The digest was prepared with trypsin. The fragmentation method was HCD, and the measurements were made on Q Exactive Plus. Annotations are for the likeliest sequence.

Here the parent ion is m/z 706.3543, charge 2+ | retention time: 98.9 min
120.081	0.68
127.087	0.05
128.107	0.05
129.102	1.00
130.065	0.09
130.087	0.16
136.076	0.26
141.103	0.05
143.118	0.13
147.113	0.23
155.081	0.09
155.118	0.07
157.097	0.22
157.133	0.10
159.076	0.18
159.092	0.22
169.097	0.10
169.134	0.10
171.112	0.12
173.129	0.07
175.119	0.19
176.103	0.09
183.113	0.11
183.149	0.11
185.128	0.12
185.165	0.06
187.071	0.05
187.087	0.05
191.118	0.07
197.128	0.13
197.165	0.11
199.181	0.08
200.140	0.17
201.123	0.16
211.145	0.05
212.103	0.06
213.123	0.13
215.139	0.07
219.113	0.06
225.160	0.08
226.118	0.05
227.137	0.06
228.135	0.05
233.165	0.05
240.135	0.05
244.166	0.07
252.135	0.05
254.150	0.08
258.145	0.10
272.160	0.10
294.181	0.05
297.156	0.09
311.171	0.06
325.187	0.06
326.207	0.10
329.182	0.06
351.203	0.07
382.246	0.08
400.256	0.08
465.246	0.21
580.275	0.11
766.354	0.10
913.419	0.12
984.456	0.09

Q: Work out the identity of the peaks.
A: y1 +K at 147.113 | y2 +F at 294.181 | y3 +G at 351.203 | y4 +N at 465.246 | y5 +D at 580.275 | y6 +W at 766.354 | y7 +F at 913.419 | y8 +A at 984.456 | b2 +GV at 157.097 | b3 +T at 258.145 | y1-NH3 at 130.087 | b3-H2O at 240.135 | b4-H2O at 297.156 | a2 at 129.102 | int GL-CO at 143.118 | int LA-CO at 157.133 | int TG at 159.076 | int GL at 171.112 | int VT-CO at 173.129 | int VT-H2O at 183.113 | int LA at 185.128 | int AF-CO at 191.118 | int VT at 201.123 | int AF at 219.113 | int TGL-H2O at 254.150 | int TGL at 272.160 | imm. F at 120.081 | imm. W at 159.092

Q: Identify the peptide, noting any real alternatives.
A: GVTGLAFWDNGFK
Reliability: very strong

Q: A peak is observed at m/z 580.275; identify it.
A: m/z 580.275 is labelled y5, which refers to the last 5 residues (DNGFK), charge 1+.

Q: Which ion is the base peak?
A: m/z: 129.102 | Ion: a2 | Description: the first 2 residues (GV), charge 1+, minus CO

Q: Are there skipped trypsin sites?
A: No.

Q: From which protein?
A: C4-dicarboxylate ABC transporter (CRU78_18980, A0A6A7RY35, Candidatus Accumulibacter), residues 139 to 151 (other genes whose proteins hold it: 2).